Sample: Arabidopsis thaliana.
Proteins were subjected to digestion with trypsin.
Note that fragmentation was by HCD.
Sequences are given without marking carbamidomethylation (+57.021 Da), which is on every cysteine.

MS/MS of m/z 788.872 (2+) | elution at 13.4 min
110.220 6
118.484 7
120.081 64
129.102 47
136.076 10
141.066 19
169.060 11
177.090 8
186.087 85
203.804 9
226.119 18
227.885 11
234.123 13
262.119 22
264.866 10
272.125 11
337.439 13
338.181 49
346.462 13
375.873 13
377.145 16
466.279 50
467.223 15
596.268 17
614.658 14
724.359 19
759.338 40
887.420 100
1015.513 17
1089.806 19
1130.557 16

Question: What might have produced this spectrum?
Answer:
1) ANFNDKYEEYRK, confident, 99%

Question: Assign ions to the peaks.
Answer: 120.081: imm(F), 129.102: y1-H2O, 136.076: imm(Y), 169.060: b2-NH3, 186.087: b2, 234.123: int. NF-CO, 262.119: int. NF, 377.145: int. FND, 466.279: y3, 724.359: y5, 887.420: y6, 1015.513: y7, 1130.557: y8

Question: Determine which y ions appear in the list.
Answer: y3, y5, y6, y7 and y8.

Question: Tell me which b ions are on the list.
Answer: b2.